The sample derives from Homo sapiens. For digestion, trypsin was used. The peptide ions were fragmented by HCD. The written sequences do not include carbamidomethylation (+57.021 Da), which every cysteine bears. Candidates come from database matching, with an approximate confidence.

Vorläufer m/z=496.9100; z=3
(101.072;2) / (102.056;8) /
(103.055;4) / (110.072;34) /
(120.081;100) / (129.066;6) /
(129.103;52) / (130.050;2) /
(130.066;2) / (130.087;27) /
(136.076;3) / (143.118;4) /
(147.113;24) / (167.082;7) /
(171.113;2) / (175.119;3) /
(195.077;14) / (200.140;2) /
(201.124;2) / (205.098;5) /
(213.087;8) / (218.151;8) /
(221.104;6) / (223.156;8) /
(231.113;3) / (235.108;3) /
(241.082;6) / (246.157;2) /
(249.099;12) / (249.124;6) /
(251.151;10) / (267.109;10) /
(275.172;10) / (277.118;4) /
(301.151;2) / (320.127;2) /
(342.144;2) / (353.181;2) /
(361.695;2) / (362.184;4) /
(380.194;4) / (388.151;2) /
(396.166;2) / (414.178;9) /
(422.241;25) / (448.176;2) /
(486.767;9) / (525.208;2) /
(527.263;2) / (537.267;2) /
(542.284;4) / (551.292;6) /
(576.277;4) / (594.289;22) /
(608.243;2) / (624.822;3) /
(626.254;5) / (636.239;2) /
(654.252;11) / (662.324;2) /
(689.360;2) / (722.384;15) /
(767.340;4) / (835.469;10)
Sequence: (pyro)-QEFEHLKGDFGAK
Assignment confidence: 99%
Chemical formula: C68H97N17O21
Calculated monoisotopic mass: 1487.7045 Da
Matched intensity: 88%
Interpreted peaks:
* 101.07 = imm Q
* 102.06 = imm E
* 110.07 = imm H
* 120.08 = imm F
* 129.07 = int(GA)
* 129.10 = y1-18
* 130.09 = y1-17
* 147.11 = y1
* 200.14 = y2-18
* 201.12 = y2-17
* 205.10 = int(FG)
* 213.09 = a2
* 218.15 = y2
* 223.16 = int(HL-28)
* 241.08 = b2
* 249.10 = int(EH-18)
* 249.12 = int(EF-28)
* 251.15 = int(HL)
* 267.11 = int(EH)
* 275.17 = y3
* 277.12 = int(EF)
* 301.15 = int(KGD)
* 320.13 = int(GDF)
* 353.18 = y7-17^2
* 361.70 = y7^2
* 362.18 = int(EHL-18)
* 380.19 = int(EHL)
* 388.15 = b3
* 396.17 = int(FEH-18)
* 414.18 = int(FEH)
* 422.24 = y4
* 486.77 = y9^2
* 527.26 = int(FEHL)
* 537.27 = y5
* 542.28 = y10-18^2
* 551.29 = y10^2
* 576.28 = y6-18
* 594.29 = y6
* 624.82 = y11^2
* 626.25 = a5
* 636.24 = b5-18
* 654.25 = b5
* 722.38 = y7
* 767.34 = b6
* 835.47 = y8